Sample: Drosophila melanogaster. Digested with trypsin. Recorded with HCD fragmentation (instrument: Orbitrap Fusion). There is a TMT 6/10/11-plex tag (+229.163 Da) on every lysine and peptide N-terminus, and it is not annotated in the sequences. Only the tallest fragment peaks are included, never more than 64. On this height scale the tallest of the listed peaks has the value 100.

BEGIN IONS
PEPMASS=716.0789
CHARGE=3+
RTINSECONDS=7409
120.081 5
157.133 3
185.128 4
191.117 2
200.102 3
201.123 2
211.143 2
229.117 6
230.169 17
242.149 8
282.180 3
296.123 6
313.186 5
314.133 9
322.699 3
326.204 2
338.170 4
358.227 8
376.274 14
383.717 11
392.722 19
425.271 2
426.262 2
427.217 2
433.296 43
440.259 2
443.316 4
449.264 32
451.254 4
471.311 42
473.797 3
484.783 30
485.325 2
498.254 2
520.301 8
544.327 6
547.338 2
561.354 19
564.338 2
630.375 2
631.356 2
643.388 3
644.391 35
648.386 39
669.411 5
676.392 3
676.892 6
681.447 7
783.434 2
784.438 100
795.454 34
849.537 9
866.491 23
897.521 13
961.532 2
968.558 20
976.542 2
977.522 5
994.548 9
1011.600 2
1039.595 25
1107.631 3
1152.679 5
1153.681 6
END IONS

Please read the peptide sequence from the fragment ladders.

Neutral mass 2145.215 Da (precursor m/z 716.0789, 3+).

Reading the y ions from the C-terminus, with water plus a proton (19.018) as the start:
y1 376.274: +357.256 = K(+229.16)
y2 433.296: +57.022 = G
y3 561.354: +128.058 = Q
y4 648.386: +87.032 = S
y5 795.454: +147.068 = F
y6 866.491: +71.037 = A
y7 994.548: +128.057 = Q
y8 1107.631: +113.083 = L/I
Last y -> MH+ (whole peptide): 1038.59 = an unresolved gap

The b series goes from the N-terminus, and its starting value is a proton (1.007):
b 358.227: +357.220 = a gap that fits Q, or A + G, after taking off the terminal +229.16 (order open)
b 471.311: +113.084 = L/I
b 669.411: +198.100 = a gap that fits P + T (order open)
b 784.438: +115.027 = D
b 897.521: +113.083 = L/I
b 968.558: +71.037 = A
b 1039.595: +71.037 = A
b 1152.679: +113.084 = L/I

Partial sequence: [gap 357.220]L[gap 198.100]DLAALQAFSQGK. L stands for leucine or isoleucine, which have the same mass.

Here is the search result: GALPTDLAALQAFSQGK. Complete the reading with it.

Gap 357.220 -> (+229.16)-GA (357.222)
Gap 198.100 -> PT (198.100)
Peptide mass: 2145.220 Da (calculated).

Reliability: almost certain, 99%
Peaks accounted for: F immonium at 120.081, internal AL-CO at 157.133, internal AL at 185.128, internal QA at 200.102, internal DL-CO at 201.123, internal LP at 211.143, internal DL at 229.117, whole tag at 230.169, internal LQ at 242.149, internal ALP at 282.180, internal PTD-H2O at 296.123, internal ALQ at 313.186, internal PTD at 314.133, b2 at 358.227, y1 at 376.274, internal LPTD at 427.217, y2 at 433.296, a3 at 443.316, b3 at 471.311, internal PTDLA at 498.254, y3-NH3 at 544.327, y3 at 561.354, y4-H2O at 630.375, y4-NH3 at 631.356, y4 at 648.386, b5 at 669.411, b6 at 784.438, y5 at 795.454, y6 at 866.491, b7 at 897.521, b8 at 968.558, y7-H2O at 976.542, y7-NH3 at 977.522, y7 at 994.548, a9 at 1011.600, b9 at 1039.595, y8 at 1107.631, b10 at 1152.679, b10 isotope at 1153.681